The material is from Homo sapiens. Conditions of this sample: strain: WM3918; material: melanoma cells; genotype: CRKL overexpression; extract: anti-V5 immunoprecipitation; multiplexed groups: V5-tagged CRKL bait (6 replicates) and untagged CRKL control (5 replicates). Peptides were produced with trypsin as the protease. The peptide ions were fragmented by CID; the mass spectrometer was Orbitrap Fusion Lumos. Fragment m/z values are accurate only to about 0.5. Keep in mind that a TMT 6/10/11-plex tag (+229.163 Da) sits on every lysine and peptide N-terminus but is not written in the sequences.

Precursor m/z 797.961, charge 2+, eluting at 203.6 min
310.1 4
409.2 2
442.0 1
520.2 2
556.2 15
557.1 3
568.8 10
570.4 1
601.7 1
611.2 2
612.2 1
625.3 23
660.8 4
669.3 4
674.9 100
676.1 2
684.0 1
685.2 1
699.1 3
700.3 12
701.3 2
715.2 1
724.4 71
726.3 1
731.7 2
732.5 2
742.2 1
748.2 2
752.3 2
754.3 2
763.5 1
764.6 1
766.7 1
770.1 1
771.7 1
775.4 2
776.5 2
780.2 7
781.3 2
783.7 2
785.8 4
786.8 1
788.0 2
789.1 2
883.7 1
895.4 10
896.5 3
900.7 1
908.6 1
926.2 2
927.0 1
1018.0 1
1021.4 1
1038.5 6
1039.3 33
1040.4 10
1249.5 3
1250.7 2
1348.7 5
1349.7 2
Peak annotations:
| m/z | ion |
|---|---|
| 556.2 | y5 |
| 557.1 | y5 M+1 |
| 669.3 | y6 |
| 700.3 | b4 |
| 701.3 | b4 M+1 |
| 895.4 | y8 |
| 896.5 | y8 M+1 |
| 926.2 | b6 |
| 1039.3 | b7 |
| 1040.4 | b7 M+1 |
| 1249.5 | b9 |
| 1250.7 | b9 M+1 |
| 1348.7 | b10 |
| 1349.7 | b10 M+1 |
Ranking:
* IEEVPELPLVVE, almost certain
Monoisotopic mass: 1593.9068 Da
Explained intensity: 27%
Protein match: Large ribosomal subunit protein uL4 (RPL4, P36578)
Taxon: Homo sapiens
Cleavage: one end was not made by the enzyme